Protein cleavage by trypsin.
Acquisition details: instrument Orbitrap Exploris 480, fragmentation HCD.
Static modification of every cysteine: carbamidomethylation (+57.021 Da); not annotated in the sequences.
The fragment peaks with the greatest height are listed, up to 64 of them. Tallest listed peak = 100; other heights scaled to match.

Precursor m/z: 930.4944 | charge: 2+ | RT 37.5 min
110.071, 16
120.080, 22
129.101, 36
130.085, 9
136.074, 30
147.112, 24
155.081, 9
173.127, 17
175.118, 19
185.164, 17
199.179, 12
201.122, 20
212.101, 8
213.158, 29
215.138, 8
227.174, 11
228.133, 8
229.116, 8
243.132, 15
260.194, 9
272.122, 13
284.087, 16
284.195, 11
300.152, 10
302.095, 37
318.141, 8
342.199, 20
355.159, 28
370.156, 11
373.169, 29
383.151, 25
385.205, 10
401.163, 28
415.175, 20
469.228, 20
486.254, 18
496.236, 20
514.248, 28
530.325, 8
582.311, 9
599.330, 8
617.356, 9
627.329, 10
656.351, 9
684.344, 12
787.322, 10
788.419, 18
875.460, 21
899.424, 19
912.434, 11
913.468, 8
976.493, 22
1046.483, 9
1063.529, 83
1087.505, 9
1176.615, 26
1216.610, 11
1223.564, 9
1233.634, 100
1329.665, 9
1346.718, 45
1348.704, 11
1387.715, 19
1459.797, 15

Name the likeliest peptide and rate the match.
{"EGDVLLGISTSGNSGNVIK": "99%"}

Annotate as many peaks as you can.
y1 = 147.112, y2 = 260.194, y5 = 530.325, y6 = 617.356, y8 = 788.419, y10 = 976.493, y11 = 1063.529, y12 = 1176.615, y13 = 1233.634, y14 = 1346.718, y15 = 1459.797, b3 = 302.095, b4 = 401.163, b5 = 514.248, b6 = 627.329, b7 = 684.344, y1-H2O = 129.101, y1-NH3 = 130.085, y13-NH3 = 1216.610, b3-H2O = 284.087, b4-H2O = 383.151, b5-H2O = 496.236, a4 = 373.169, a5 = 486.254, a7 = 656.351, internal IS-CO = 173.127, internal VL-CO = 185.164, internal LL-CO = 199.179, internal IS = 201.122, internal VL = 213.158, internal LL = 227.174, internal GDV = 272.122, internal LLG = 284.195, internal GDVL = 385.205